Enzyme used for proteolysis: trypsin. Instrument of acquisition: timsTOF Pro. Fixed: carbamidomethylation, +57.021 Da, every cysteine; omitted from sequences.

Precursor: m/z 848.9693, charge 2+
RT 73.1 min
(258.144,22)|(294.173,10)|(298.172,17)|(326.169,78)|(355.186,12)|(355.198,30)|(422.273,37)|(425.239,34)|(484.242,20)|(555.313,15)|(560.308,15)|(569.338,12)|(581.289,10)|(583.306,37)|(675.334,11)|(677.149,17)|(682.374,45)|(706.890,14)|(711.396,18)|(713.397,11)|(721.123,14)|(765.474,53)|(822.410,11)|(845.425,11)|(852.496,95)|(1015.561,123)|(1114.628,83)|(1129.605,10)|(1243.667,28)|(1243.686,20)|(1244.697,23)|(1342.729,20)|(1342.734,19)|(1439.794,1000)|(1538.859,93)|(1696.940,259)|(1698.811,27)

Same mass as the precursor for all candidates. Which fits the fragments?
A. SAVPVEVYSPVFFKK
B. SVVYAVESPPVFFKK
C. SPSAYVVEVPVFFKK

Choice A (SAVPVEVYSPVFFKK). b and y ions with a match: 14 for A, 3 for B and 4 for C.

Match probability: 0.99
Annotation: 258.14 is b3; 326.17 is int(PVE); 355.20 is b4; 422.27 is y3; 425.24 is int(VPVE); 555.31 is a6; 569.34 is y4; 583.31 is b6; 675.33 is int(PVEVYS); 682.37 is b7; 711.40 is y12-H2O++; 765.47 is y6; 852.50 is y7; 1015.56 is y8; 1114.63 is y9; 1243.67 is y10; 1342.73 is y11; 1439.79 is y12; 1538.86 is y13